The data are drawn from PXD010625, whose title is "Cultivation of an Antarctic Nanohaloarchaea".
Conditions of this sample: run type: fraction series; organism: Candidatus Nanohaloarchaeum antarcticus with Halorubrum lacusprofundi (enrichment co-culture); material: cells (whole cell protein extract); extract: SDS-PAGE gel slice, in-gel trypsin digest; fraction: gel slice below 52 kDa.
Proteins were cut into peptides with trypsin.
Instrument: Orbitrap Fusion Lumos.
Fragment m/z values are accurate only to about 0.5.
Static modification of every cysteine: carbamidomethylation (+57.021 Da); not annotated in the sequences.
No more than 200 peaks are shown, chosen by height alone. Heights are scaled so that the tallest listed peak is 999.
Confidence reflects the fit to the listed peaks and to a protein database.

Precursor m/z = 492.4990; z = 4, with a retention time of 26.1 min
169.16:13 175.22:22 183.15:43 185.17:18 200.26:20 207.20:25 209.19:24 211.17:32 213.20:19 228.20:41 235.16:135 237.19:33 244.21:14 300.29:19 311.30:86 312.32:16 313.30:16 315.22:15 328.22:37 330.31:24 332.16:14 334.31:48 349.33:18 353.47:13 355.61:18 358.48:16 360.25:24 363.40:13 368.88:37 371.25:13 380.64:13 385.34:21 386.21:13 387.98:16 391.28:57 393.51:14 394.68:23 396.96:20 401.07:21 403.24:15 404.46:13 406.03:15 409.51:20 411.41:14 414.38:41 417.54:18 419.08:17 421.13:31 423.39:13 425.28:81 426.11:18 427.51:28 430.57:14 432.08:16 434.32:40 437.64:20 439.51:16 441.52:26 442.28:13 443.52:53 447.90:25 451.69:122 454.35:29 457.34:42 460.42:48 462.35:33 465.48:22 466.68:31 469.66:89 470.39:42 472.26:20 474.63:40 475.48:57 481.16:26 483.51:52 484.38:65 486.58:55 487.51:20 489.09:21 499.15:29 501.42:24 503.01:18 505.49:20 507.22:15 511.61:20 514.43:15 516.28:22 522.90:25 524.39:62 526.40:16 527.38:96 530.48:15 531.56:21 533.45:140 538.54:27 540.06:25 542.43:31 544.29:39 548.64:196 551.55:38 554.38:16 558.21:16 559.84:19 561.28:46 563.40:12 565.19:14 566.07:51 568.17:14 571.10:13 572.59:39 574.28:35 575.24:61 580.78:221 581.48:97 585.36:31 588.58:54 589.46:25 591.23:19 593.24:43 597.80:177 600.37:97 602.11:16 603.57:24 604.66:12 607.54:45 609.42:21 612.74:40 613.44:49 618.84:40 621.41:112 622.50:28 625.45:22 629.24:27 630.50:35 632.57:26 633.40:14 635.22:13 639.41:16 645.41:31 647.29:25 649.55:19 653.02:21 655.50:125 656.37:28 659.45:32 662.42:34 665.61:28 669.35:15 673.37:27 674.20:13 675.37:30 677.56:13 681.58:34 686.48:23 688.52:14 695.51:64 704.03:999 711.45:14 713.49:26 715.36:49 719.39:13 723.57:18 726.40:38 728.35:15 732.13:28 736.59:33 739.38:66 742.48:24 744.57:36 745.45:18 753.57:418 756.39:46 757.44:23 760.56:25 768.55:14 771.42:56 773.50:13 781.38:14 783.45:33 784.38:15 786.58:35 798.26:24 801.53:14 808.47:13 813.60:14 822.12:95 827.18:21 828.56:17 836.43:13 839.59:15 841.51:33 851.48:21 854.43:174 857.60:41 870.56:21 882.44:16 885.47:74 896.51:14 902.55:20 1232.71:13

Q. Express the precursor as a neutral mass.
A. The calculation (m/z − 1.00728) × 4 returns 1965.967 Da.

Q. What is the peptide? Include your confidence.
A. LNPHVPDEYNETNLRR (near certain, 99%)

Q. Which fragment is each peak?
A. y(11)(2+) (704.03); y(12)(2+) (753.57); y(14)(3+) (580.78); y(13)(3+) (548.64); y(9)(2+) (597.80); y(8)(2+) or b(9)(2+) (533.45); y(10)(2+) (655.50); b(8)(2+) or y(7)(2+) (451.69); b(10)-H2O(2+) (581.48); y(13)(2+) (822.12); y(11)(3+) (469.66); b(5) (561.28); b(2) (228.20); b(4) (462.35); y(5) (659.45); y(1) (175.22)